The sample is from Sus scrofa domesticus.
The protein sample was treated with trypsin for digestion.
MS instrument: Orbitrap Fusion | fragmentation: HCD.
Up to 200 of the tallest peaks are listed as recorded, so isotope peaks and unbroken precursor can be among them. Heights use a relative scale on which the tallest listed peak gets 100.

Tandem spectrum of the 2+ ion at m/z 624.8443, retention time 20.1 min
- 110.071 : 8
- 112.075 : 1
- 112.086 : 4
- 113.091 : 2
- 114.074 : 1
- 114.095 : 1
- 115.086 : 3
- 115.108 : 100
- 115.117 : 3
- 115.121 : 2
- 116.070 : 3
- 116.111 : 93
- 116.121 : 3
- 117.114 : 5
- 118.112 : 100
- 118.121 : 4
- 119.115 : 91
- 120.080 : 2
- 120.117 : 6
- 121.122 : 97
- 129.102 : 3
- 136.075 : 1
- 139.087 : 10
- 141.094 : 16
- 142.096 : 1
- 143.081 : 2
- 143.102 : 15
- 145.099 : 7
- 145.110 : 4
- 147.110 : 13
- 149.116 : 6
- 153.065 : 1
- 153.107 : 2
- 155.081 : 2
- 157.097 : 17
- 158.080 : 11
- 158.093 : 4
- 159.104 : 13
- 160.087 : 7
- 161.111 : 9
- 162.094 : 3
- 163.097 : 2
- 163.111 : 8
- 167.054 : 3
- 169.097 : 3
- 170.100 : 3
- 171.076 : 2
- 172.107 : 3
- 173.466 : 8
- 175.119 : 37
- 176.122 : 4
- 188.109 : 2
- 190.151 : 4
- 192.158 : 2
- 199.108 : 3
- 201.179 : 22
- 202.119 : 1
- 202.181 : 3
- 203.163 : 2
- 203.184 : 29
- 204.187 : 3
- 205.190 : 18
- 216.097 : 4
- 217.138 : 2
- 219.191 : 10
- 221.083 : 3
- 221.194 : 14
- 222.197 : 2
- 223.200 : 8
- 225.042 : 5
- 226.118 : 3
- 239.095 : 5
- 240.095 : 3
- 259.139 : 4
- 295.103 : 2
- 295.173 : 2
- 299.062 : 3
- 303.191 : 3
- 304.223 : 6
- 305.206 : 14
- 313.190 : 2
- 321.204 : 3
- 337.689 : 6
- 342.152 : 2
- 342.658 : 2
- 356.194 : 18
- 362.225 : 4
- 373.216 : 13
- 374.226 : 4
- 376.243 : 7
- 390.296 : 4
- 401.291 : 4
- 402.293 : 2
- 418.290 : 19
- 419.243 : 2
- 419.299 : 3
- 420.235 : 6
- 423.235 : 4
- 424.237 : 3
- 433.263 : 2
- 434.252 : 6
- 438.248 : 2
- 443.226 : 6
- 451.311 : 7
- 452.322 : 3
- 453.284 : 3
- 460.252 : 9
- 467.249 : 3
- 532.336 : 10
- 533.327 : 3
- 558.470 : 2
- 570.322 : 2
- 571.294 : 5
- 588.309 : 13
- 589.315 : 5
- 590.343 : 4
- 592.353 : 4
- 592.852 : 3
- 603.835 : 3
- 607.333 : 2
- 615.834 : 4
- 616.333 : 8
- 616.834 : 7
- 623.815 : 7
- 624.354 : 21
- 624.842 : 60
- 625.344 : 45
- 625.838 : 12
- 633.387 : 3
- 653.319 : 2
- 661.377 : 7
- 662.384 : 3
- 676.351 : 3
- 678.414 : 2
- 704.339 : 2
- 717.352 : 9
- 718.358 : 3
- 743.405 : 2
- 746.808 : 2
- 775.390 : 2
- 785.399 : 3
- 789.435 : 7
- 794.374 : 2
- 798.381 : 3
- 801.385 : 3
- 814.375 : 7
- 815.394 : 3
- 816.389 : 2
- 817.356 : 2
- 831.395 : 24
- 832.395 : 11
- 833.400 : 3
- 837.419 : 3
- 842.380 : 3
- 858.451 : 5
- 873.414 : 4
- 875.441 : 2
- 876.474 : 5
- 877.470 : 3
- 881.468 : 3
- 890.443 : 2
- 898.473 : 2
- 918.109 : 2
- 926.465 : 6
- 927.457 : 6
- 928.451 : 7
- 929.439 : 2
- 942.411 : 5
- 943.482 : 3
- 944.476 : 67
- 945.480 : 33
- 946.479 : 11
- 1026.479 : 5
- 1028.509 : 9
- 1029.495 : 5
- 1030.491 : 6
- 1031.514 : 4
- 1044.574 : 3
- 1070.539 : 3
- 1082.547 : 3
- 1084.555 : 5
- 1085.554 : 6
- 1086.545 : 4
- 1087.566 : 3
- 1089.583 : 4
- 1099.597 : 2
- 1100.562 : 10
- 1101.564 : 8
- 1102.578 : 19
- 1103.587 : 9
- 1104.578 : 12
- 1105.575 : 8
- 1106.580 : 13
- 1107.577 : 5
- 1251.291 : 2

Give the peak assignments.
* 115.11 = reporter
* 118.11 = reporter
* 121.12 = reporter
* 116.11 = reporter
* 119.12 = reporter
* 624.84 = precursor(2+)
* 625.34 = precursor(2+) 13C
* 175.12 = y1
* 831.40 = y7
* 418.29 = b1
* 356.19 = y3-NH3
* 588.31 = y5
* 373.22 = y3
* 832.40 = y7 13C
* 532.34 = b2
* 460.25 = y4
* 717.35 = y6
* 616.33 = precursor-NH3(2+)
* 661.38 = b3
* 789.44 = b4
* 616.83 = precursor-NH3(2+) 13C
* 814.38 = y7-NH3
* 443.23 = y4-NH3
* 120.12 = reporter
* 571.29 = y5-NH3
* 117.11 = reporter
* 858.45 = b5-H2O
* 589.32 = y5 13C
* 876.47 = b5
* 615.83 = precursor-H2O(2+)
* 158.09 = y1-NH3
* 112.09 = imm R-NH3
* 390.30 = a1
* 176.12 = y1 13C
* 259.14 = y2-NH3
* 118.12 = reporter
* 633.39 = a3
* 115.12 = reporter
* 877.47 = b5 13C
* 718.36 = y6 13C
* 833.40 = y7 13C2
* 662.38 = b3 13C
* 116.12 = reporter
* 115.12 = reporter

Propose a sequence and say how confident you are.
(+304.21)-LNEQSPTR (confidence 0.98)

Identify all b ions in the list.
b1, b2, b3, b4 and b5.